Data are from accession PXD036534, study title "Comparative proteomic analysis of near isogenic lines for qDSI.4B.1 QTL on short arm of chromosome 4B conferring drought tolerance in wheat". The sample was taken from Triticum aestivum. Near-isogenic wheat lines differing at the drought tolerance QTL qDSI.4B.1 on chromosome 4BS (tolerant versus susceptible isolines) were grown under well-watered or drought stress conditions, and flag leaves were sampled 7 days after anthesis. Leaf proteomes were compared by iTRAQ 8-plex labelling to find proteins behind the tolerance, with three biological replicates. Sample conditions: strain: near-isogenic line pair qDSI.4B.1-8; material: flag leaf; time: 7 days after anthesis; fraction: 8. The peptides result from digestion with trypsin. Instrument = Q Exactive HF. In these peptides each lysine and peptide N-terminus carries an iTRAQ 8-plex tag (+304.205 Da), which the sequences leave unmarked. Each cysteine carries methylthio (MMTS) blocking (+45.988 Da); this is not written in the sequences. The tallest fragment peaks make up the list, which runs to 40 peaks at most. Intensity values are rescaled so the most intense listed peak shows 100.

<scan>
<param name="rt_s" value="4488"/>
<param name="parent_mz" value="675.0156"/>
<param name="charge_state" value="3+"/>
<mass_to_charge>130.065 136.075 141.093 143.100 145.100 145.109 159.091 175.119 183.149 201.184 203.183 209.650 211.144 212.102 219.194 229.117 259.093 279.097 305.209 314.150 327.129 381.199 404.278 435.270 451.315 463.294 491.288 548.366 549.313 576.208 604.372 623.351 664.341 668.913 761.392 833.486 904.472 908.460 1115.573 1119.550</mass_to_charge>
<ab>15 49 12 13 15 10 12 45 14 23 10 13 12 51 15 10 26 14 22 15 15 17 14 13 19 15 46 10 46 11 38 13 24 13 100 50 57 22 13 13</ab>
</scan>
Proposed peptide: WLAGGDPNFPDNLFR, probability 0.99
Chemical formula: C87[13C]7H135N24[15N]O25 | Bond coverage: 9 of 14 | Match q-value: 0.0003
What each peak is: {"175.119": "y1", "435.270": "y3", "549.313": "y4", "664.341": "y5", "761.392": "y6", "381.199": "y6²⁺", "908.460": "y7", "1119.550": "y9", "491.288": "b1", "604.372": "b2", "904.472": "b6", "1115.573": "b8", "463.294": "a1", "212.102": "int PN", "327.129": "int DPN", "159.091": "imm(W)", "305.209": "intact tag"}